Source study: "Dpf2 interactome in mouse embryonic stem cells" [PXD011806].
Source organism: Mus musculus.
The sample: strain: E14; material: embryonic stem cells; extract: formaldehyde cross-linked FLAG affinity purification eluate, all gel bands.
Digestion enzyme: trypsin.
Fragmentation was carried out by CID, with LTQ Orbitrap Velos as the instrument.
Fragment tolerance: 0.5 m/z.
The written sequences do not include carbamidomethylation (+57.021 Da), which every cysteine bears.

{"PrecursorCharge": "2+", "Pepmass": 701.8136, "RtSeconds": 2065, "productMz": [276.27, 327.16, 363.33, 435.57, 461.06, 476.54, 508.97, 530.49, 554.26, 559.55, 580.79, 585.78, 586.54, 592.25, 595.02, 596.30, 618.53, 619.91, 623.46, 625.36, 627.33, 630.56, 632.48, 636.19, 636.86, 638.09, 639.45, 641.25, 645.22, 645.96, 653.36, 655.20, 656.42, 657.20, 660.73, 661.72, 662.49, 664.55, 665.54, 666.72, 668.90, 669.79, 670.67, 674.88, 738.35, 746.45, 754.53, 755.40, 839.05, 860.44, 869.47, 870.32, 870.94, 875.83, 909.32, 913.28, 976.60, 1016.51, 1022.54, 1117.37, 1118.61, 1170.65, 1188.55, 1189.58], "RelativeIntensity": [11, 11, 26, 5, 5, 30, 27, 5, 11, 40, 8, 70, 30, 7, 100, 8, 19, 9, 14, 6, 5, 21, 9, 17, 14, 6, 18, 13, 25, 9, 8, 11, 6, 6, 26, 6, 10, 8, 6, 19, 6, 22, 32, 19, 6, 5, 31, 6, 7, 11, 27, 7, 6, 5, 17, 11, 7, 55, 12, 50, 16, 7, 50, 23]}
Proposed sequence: ITATM[Oxidation]DDM[Dioxidation]LSTR - probable, 90%
Error: +0.8 ppm; Backbone bonds with an ion: 8 of 11; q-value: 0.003; Source protein: AT-rich interactive domain-containing protein 1A (Arid1a, A2BH40); Location: 1905-1916; Species: Mus musculus; Observed mass: 1401.613 Da
Identified fragments: 276.27 -> y2, 363.33 -> y3, 639.45 -> y5, 754.53 -> y6, 869.47 -> y7, 1016.51 -> y8, 508.97 -> y8^2, 1117.37 -> y9, 559.55 -> y9^2, 1188.55 -> y10, 595.02 -> y10^2, 1170.65 -> y10-18, 746.45 -> b7-18, 1022.54 -> b9-18, 755.40 -> y6 isotope, 870.32 -> y7 isotope, 1189.58 -> y10 isotope